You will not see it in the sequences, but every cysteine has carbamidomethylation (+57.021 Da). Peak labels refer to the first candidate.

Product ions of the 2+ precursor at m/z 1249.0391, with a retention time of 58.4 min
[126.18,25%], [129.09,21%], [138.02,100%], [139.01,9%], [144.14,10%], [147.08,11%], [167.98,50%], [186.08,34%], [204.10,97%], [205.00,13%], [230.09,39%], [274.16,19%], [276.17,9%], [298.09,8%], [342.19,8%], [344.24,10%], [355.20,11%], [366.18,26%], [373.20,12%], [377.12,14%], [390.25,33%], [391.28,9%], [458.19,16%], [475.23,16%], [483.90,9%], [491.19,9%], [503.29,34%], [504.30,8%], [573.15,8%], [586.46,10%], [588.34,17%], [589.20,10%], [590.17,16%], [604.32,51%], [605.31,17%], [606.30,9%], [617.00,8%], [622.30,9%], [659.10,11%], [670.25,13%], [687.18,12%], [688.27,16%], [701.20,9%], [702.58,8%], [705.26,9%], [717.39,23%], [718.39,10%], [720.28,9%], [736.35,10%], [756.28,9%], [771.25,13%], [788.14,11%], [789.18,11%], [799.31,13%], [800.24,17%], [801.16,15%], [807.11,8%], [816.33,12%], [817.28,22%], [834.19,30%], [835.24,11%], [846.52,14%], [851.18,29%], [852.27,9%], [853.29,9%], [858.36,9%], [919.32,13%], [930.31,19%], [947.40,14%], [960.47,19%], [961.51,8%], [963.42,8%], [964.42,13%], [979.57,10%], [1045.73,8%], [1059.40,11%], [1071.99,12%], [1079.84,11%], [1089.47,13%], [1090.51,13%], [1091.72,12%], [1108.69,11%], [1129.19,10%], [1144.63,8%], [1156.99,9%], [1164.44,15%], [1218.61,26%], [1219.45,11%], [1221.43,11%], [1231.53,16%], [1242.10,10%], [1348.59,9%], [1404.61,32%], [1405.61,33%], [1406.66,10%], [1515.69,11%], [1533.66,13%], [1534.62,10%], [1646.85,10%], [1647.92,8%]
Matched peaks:
147.08	y1
276.17	y2
390.25	y3
503.29	y4
604.32	y5
717.39	y6
846.52	y7
960.47	y8
1089.47	y9
1218.61	y10
1404.61	y12
1533.66	y13
1646.85	y14
230.09	b2
475.23	b4
590.17	b5
851.18	b7
964.42	b8
129.09	y1-18
373.20	y3-17
1515.69	y13-18
458.19	b4-17
573.15	b5-17
687.18	b6-17
834.19	b7-17
947.40	b8-17
391.28	y3 iso1
504.30	y4 iso1
605.31	y5 iso1
718.39	y6 iso1
835.24	b7-17 iso1
852.27	b7 iso1
961.51	y8 iso1
1219.45	y10 iso1
1405.61	y12 iso1
1534.62	y13 iso1
1647.92	y14 iso1
Interpretation: DNMNDNFLEGEEENELTLNEK
Probability correct: 99%
Calculated monoisotopic mass: 2496.0598 Da
Protein: Secretogranin-1 (CHGB, P05060)
Location: 540-560
Observed mass: 2496.064 Da

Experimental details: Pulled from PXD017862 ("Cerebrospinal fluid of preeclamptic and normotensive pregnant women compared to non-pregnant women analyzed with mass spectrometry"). Sample from Homo sapiens. Experimental condition: material: cerebrospinal fluid; clinical group: non-pregnant. Digestion of the proteins employed trypsin. The mass spectrometer used was Orbitrap Fusion Lumos, with HCD as the fragmentation method. Fragment m/z values are accurate only to about 0.5.